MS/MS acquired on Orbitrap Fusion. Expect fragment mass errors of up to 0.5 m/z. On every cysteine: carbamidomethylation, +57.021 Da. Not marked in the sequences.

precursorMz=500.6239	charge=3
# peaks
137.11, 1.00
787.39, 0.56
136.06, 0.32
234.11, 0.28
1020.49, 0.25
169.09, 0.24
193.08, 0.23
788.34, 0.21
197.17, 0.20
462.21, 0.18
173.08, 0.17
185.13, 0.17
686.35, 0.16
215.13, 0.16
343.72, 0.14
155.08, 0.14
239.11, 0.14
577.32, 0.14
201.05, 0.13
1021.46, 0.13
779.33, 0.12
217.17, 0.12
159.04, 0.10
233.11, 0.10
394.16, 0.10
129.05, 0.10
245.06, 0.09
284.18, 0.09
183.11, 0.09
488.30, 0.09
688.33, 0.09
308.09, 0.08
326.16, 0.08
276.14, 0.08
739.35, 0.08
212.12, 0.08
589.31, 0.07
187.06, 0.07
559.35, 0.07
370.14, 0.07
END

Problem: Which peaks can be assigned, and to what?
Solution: y6 787.39, Y immonium 136.06, y8 1020.49, y6 isotope 788.34, y1 185.13, b5 or y4 577.32, y8 isotope 1021.46, y6++ 394.16, b2 284.18, b5-H2O 559.35

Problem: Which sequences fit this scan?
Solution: K[+8.0142]FPVPK[+8.0142]PIDYNR[+10.0083]
Assignment confidence: 0.99

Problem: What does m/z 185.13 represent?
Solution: m/z 185.13 is due to y1, that is, the last residue (R), charge 1+.

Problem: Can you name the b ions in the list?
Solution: b2.

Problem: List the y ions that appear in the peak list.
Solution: y1, y6 and y8.